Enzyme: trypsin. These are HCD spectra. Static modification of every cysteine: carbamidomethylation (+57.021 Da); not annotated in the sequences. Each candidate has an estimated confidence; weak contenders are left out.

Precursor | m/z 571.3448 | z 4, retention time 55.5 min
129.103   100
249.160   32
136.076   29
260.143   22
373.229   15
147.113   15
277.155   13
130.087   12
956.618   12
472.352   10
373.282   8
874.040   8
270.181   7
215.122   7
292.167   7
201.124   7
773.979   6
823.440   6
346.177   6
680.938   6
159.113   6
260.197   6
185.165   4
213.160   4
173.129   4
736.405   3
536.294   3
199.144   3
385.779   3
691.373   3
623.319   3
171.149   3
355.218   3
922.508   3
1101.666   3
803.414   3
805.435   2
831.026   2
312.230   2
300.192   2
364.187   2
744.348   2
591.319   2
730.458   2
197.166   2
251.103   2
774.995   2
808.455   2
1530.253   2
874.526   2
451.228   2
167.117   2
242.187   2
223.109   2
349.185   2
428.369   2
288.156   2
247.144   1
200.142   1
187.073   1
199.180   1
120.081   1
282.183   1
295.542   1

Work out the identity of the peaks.
- y1-18, 129.103
- int LY-28, 249.160
- Imm-Y, 136.076
- b2, 260.143
- b3, 373.229
- y1, 147.113
- int LY, 277.155
- y1-17, 130.087
- y9, 956.618
- y4, 472.352
- y3, 373.282
- y16(2+), 874.040
- int YK, 292.167
- int SL, 201.124
- y14(2+), 773.979
- b7, 823.440
- int LYS-18, 346.177
- y12(2+), 680.938
- y2, 260.197
- int VL-28, 185.165
- int VL, 213.160
- int SL-28, 173.129
- b6, 736.405
- b4, 536.294
- int VV, 199.144
- y7(2+), 385.779
- b5, 623.319
- int VV-28, 171.149
- b3-18, 355.218
- b8, 922.508
- b7-18, 805.435
- int VVL, 312.230
- int LSV, 300.192
- int LYS, 364.187
- b10-17(2+), 591.319
- y13(2+), 730.458
- int YS, 251.103
- y2-18, 242.187
- int YS-28, 223.109
- int YKG, 349.185
- int SLS, 288.156
- int AK, 200.142
- int GE, 187.073
- int LSV-18, 282.183

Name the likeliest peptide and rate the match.
MKLYSLSVLYKGEAKVVLLK 0.99

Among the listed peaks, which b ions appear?
b2, b3, b4, b5, b6, b7 and b8.

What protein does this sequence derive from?
Synaptobrevin homolog YKT6 (YKT6, O15498), residues 1 to 20.